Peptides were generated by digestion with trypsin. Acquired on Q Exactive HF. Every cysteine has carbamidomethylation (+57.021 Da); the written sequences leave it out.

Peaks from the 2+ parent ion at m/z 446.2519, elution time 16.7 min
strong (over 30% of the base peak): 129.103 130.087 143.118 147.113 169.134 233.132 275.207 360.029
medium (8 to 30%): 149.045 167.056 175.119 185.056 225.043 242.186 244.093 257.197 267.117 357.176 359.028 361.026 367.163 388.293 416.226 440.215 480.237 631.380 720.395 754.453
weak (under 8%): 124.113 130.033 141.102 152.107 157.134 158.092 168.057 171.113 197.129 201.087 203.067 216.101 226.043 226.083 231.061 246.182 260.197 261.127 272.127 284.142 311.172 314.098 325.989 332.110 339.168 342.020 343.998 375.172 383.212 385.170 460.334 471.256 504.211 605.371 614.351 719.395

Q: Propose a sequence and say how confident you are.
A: M[Oxidation]INEIKK
ID confidence: 0.99

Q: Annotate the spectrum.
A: 147.11 is y1, 275.21 is y2, 388.29 is y3, 631.38 is y5, 261.13 is b2, 375.17 is b3, 504.21 is b4, 129.10 is y1-H2O, 130.09 is y1-NH3, 257.20 is y2-H2O, 614.35 is y5-NH3, 197.13 is b2-CH4SO, 311.17 is b3-CH4SO, 440.22 is b4-CH4SO, 233.13 is a2, 339.17 is internal INE-H2O, 357.18 is internal INE